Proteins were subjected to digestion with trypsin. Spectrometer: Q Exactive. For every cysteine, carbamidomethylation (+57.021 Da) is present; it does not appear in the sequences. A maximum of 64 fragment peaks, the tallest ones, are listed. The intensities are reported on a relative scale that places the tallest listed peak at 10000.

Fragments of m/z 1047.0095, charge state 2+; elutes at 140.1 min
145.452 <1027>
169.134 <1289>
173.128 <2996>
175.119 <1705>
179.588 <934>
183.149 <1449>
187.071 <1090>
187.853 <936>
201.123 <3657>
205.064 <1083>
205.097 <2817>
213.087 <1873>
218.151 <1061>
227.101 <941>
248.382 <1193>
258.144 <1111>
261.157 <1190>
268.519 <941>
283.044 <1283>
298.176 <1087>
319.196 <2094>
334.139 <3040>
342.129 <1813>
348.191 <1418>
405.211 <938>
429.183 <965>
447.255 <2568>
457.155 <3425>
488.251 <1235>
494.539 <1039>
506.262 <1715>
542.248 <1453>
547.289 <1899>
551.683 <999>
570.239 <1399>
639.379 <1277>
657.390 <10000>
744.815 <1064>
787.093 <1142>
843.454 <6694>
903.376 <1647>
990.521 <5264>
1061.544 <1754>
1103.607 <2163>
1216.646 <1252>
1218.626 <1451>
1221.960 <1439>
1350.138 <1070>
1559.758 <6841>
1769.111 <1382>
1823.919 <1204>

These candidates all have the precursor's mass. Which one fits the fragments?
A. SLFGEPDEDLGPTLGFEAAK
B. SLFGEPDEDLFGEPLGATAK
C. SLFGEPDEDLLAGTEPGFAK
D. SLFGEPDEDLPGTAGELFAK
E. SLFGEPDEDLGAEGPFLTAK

B
b and y ion matches: 8 for A, 12 for B, 8 for C, 8 for D and 9 for E.

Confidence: very strong, 99%
Explained peaks:
173.128,a2
187.071,GE internal
201.123,b2
205.097,FG internal
213.087,PD internal
218.151,y2
227.101,EP internal
261.157,LF internal
319.196,y3
334.139,FGE internal
342.129,EPD internal
348.191,b3
405.211,b4
447.255,y5
457.155,PDED internal
570.239,PDEDL internal
639.379,y7-H2O
657.390,y7
843.454,y9
990.521,y10
1103.607,y11
1218.626,y12
1559.758,y15